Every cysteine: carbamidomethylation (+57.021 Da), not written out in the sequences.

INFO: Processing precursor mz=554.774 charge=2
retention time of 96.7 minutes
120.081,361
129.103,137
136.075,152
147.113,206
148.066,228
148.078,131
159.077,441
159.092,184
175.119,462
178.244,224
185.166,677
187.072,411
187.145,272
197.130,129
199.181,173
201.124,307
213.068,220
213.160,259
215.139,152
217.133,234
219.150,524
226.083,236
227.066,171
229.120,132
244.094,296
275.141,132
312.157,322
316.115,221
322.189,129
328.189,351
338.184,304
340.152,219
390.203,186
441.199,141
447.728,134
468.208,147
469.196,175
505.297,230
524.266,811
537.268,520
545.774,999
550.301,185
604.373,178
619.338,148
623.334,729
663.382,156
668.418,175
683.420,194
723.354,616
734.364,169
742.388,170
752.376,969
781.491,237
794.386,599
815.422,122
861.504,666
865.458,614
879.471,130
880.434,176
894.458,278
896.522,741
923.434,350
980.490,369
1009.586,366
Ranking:
#1 QDIEVWYR	near certain, 99%
Modified residues: none
Calculated monoisotopic mass: 1107.5349 Da
Backbone bonds with an ion: 7 of 7
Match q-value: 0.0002
Protein's organism: Caenorhabditis elegans
Observed mass: 1107.533 Da
Fragment assignments: 136.08 (imm(Y)) | 159.09 (imm(W)) | 175.12 (y1) | 226.08 (b2-H2O) | 227.07 (b2-NH3) | 244.09 (b2) | 338.18 (y2) | 340.15 (b3-NH3) | 468.21 (b4-H2O) | 469.20 (b4-NH3) | 524.27 (y3) | 545.77 (p-H2O++) | 623.33 (y4) | 734.36 (y5-H2O) | 752.38 (y5) | 865.46 (y6) | 980.49 (y7)

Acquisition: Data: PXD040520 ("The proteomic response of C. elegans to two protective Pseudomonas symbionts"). The sample originates from Caenorhabditis elegans. The sample: material: whole body; genotype: wild type; treatment: Escherichia coli OP50 (control); time: 12 h post L4 (young adult); medium: peptone-free medium plates. Proteins were subjected to digestion with trypsin. Instrument = Orbitrap Fusion Lumos; fragmentation = HCD.